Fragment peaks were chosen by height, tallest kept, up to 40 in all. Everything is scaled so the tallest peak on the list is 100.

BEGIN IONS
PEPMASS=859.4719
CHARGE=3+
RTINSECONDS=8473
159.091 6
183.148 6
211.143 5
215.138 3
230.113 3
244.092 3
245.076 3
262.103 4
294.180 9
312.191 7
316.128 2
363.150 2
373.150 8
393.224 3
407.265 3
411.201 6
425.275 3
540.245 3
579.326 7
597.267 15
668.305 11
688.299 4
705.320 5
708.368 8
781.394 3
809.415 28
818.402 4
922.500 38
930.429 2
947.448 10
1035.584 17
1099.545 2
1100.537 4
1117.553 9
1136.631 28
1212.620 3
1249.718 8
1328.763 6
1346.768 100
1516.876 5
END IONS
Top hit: W[+31.9898]TSINALELGIPLTIITESVFAR (strong)
Chemical formula: C118H190N28O36 | Theoretical neutral mass: 2575.3898 Da | Intensity explained: 82% | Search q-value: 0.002 | Organism: Staphylococcus aureus | Neutral mass: 2575.394 Da
Explained peaks:
immonium W 159.091
internal IP-CO 183.148
internal IP 211.143
internal LT 215.138
internal PLT-H2O 294.180
internal PLT 312.191
y(3)+ 393.224
internal IPLT 425.275
y(5)+ 579.326
b(6)-NH3+ 688.299
b(6)+ 705.320
y(6)+ 708.368
y(7)+ 809.415
b(7)+ 818.402
y(8)+ 922.500
b(8)-NH3+ 930.429
b(8)+ 947.448
y(9)+ 1035.584
b(10)-H2O+ 1099.545
b(10)+ 1117.553
y(10)+ 1136.631
b(11)-H2O+ 1212.620
y(11)+ 1249.718
y(12)-H2O+ 1328.763
y(12)+ 1346.768
y(14)+ 1516.876

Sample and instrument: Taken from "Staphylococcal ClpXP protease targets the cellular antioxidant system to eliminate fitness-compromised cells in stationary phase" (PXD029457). The sample material stems from Staphylococcus aureus. Cleaved with trypsin. The mass spectrometer used for acquisition was Orbitrap Fusion Lumos.